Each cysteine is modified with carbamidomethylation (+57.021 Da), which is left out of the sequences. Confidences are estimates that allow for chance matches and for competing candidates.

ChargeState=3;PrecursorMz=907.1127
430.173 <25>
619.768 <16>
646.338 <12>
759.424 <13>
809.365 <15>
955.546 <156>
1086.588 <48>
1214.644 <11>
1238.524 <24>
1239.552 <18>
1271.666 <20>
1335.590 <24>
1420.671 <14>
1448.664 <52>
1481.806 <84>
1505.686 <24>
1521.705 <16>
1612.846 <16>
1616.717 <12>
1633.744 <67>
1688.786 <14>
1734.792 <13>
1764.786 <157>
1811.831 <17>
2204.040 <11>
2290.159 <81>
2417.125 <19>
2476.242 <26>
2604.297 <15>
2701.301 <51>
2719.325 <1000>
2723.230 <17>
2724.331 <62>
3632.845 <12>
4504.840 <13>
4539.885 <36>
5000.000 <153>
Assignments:
646.338 y(6)
759.424 y(7) +L
955.546 y(9) +PV
1086.588 y(10) +M
1214.644 y(11) +Q
1271.666 y(12) +G
1481.806 y(14) +PL
1612.846 y(15) +M
2290.159 y(21)
2476.242 y(22) +W
2604.297 y(23) +Q
430.173 b(3) +DQW
1238.524 b(10)
619.768 b(10) 2+
1335.590 b(11) +P
1448.664 b(12) +L
1505.686 b(13) +G
1633.744 b(14) +Q
1764.786 b(15) +M
2417.125 b(21)
1616.717 b(14)-NH3
1420.671 a(12)
2719.325 parent
Plausible peptides:
1. DQWPAHKDEMPLGQMPVLEVDGVK (firm)
Molecular formula: C120H187N31O37S2
Mass error: +0.6 ppm
Backbone bonds with an ion: 13 of 23
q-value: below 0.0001
Precursor neutral mass: 2718.316 Da
Order not shown by the fragments: P4-E9, P16-V17, E19-D21, G22-K24

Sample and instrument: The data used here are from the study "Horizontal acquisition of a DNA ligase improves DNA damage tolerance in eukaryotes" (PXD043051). Sample species: Adineta vaga. Recorded for this sample: material: whole animal soluble protein extract. The digestion used trypsin. Source instrument: timsTOF Pro.